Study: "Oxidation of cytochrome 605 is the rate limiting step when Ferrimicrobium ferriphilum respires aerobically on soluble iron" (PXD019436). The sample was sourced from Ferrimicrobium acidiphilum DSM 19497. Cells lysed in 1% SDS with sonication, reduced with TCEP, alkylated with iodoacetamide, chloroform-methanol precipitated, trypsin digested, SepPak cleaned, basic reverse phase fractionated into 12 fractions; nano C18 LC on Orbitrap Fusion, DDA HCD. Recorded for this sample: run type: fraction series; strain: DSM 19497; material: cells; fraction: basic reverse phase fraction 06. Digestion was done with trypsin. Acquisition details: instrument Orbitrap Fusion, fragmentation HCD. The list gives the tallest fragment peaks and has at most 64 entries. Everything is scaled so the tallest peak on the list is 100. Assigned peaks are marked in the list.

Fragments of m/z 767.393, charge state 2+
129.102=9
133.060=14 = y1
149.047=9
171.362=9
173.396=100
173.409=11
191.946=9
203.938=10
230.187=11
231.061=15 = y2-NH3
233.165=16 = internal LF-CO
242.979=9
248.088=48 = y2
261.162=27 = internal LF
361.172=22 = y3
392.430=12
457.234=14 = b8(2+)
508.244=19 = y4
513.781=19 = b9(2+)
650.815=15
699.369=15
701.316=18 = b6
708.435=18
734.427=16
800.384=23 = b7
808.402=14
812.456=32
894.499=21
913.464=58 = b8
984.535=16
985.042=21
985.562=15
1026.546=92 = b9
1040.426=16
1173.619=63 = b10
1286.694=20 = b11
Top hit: DVKDQDVLLFIDN
Match confidence: 0.99
Chemical formula: C68H108N16O24
Monoisotopic mass: 1532.7722 Da
Intensity explained: 55%
From protein: ATP synthase subunit beta (atpD1, A0A0D8FYN2)
Protein positions: 252-264
Observed mass: 1532.771 Da
Specificity: one end was not made by the enzyme
Order taken from the database: D1-D6